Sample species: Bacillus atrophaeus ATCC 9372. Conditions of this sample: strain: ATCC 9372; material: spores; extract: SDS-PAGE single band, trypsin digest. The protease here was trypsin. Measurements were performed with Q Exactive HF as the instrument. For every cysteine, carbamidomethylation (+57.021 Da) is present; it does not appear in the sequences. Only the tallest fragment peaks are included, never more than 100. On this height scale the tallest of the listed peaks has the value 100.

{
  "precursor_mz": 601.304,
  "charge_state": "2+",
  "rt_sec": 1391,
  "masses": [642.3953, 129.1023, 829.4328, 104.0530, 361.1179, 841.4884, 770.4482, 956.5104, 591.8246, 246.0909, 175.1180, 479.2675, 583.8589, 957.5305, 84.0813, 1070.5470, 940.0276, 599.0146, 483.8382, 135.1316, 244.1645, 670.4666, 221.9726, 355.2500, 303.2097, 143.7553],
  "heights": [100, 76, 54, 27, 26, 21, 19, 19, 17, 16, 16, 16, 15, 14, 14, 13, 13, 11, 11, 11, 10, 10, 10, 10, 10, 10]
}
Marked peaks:
ion	m/z
y1 +R	175.12
y2 +K	303.21
y5 +PLE	642.40
y6 +Q	770.45
y7 +A	841.49
y8 +D	956.51
y9 +N	1070.55
b2 +MN	246.09
b3 +D	361.12
Imm-K-NH3	84.08
Imm-M	104.05
Proposed peptide: MNDAQPLEKR
Posterior probability: 99%
Modifications: none; Calculated mass: 1200.5921 Da; Explained intensity: 49%; Cleavages seen: 7 of 9; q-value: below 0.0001; Protein: Protein-arginine kinase (mcsB, A0ABM5M3K4); Residues: 77-86; Species: Bacillus atrophaeus; Measured neutral mass: 1200.593 Da; Order not fixed by the main ion series: P6-E8